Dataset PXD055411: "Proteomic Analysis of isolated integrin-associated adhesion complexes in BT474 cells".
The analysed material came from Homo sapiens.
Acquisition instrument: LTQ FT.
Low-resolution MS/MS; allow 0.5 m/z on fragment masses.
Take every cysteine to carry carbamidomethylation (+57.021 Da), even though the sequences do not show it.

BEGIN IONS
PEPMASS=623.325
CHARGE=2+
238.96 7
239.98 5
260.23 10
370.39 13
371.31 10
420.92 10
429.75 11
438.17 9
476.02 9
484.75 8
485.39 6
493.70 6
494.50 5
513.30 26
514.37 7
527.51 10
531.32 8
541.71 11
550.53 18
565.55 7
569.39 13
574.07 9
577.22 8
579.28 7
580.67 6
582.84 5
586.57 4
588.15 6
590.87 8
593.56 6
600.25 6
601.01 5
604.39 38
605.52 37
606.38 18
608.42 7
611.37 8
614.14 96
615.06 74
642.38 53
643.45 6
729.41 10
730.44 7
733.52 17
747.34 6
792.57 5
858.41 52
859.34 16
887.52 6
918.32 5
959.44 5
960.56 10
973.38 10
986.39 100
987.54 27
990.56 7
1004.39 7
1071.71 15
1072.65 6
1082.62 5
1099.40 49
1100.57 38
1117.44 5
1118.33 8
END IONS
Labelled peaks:
mz,ion
260.23,y2 +IK
604.39,y5 +SEQ
733.52,y6 +E
990.56,y8 +QE
574.07,y9^2 +R
513.30,b4
642.38,b5 +E
729.41,b6 +S
858.41,b7 +E
429.75,b7^2
986.39,b8 +Q
550.53,b9^2 +I
973.38,y8-NH3
1082.62,b9-NH3
485.39,a4
614.14,precursor-H2O^2
514.37,b4 13C
643.45,b5 13C
859.34,b7 13C
987.54,b8 13C
Interpretation: VRQEESEQIK, 90%
PTMs: none | Formula: C51H88N16O20 | Explained intensity: 51% | Backbone bonds with an ion: 8 of 9 | Residues whose order the peaks leave open: Q3-E4